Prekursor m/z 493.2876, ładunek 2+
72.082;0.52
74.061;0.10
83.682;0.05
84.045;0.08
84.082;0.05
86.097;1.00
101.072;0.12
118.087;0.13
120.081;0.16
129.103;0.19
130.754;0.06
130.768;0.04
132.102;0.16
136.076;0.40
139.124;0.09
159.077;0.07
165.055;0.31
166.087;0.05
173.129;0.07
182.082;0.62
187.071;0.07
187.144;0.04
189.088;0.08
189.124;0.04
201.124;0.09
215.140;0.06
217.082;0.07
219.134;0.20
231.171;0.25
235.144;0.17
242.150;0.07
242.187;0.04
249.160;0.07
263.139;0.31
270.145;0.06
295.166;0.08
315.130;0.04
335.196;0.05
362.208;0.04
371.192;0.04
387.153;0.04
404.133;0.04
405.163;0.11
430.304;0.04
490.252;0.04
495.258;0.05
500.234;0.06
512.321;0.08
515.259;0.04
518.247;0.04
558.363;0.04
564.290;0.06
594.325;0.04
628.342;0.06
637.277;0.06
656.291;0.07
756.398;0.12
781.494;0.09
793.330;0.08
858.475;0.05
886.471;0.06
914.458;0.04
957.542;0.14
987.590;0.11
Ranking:
1) GEQIQKLGL (98%)
PTMs: none
Calculated mass: 984.5604 Da
Share of listed intensity explained: 22%
Bond coverage: 6 of 8
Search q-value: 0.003
Protein match: Conserved oligomeric Golgi complex subunit 2 (COG2, Q14746)
Organism: Homo sapiens
Measured neutral mass: 984.561 Da
Annotated peaks:
| m/z | ion |
|---|---|
| 84.05 | imm. E-H2O |
| 84.08 | imm. K-NH3 |
| 86.10 | imm. L/I |
| 101.07 | imm. Q |
| 132.10 | y1 |
| 159.08 | a2 |
| 187.07 | b2 |
| 189.12 | y2 |
| 315.13 | b3 |
| 430.30 | y4 |
| 558.36 | y5 |

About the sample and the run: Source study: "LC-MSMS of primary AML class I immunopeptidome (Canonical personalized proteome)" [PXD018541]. Origin (species): Homo sapiens. Conditions of this sample: material: xenograft tumor from NSG mouse; clinical group: acute myeloid leukemia; extract: MHC class I peptides. Digestion enzyme: none used. Spectrometer: Q Exactive HF.